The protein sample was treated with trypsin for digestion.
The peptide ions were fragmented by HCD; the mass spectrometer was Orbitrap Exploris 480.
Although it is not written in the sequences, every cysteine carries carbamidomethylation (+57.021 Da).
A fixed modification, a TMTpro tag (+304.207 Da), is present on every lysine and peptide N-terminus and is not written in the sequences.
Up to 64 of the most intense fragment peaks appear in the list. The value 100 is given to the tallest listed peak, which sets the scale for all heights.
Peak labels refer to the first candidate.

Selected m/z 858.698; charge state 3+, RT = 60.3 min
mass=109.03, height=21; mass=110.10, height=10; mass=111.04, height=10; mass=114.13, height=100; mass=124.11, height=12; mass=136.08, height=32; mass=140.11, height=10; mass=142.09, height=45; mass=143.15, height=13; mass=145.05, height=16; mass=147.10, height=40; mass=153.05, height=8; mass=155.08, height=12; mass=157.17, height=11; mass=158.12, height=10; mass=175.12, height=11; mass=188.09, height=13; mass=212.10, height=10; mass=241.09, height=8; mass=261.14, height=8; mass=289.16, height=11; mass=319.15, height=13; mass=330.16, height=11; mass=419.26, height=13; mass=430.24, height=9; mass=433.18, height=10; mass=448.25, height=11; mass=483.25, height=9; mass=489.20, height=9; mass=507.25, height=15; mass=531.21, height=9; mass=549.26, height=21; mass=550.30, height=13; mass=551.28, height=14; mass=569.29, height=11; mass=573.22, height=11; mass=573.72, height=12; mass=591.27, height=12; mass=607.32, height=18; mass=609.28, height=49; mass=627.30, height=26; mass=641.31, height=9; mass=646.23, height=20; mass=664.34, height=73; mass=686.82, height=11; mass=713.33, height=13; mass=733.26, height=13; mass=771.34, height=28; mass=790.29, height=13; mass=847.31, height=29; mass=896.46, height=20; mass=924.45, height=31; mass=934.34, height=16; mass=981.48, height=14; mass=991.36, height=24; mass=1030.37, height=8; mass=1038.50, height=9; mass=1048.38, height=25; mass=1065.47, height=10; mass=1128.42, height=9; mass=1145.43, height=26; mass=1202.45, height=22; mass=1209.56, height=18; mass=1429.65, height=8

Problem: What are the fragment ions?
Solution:
175.12 y1 +R
289.16 y3 +GG
646.23 y6 +GGY[Phospho]
733.26 y7 +S
790.29 y8 +G
847.31 y9 +G
934.34 y10 +S
991.36 y11 +G
1048.38 y12 +G
1145.43 y13 +P
573.22 y13(2+)
1202.45 y14 +G
419.26 b1 +N
550.30 b2 +M
607.32 b3 +G
664.34 b4 +G
924.45 b6 +PY
981.48 b7 +G
1038.50 b8 +G
1209.56 b10 +GN
1429.65 b12 +YG
1030.37 y12-H2O
896.46 a6
155.08 internal GP
212.10 internal GGP
136.08 immonium Y
573.72 y13(2+) M+1

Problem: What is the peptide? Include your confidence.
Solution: {"NMGGPYGGGNYGPGGSGGSGGY[Phospho]GGR": "confident"}